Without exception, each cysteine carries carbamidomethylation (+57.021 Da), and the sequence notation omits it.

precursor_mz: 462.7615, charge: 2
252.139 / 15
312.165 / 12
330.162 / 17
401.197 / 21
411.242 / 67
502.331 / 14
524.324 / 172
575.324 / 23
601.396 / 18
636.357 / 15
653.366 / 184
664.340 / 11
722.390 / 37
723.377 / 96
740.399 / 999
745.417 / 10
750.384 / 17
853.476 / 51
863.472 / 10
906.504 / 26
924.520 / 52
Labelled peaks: y3 +VHR (411.24), y4 +L (524.32), y5 +E (653.37), y6 +S (740.40), y7 +L (853.48), b4 (401.20), y6-H2O (722.39), y6-NH3 (723.38), parent (924.52), internal LSE (330.16)
Proposed sequence: ALSELVHR, confident
Mods: none | Precursor error: -11.3 ppm | Cleavages seen: 5 of 7 | Organism: Periconia digitata | Observed mass: 923.508 Da

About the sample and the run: Organism of origin: Periconia digitata. Experimental condition: strain: Y3 (CNCM I-4278); material: mycelium. Enzyme: trypsin. Data acquired on timsTOF Pro.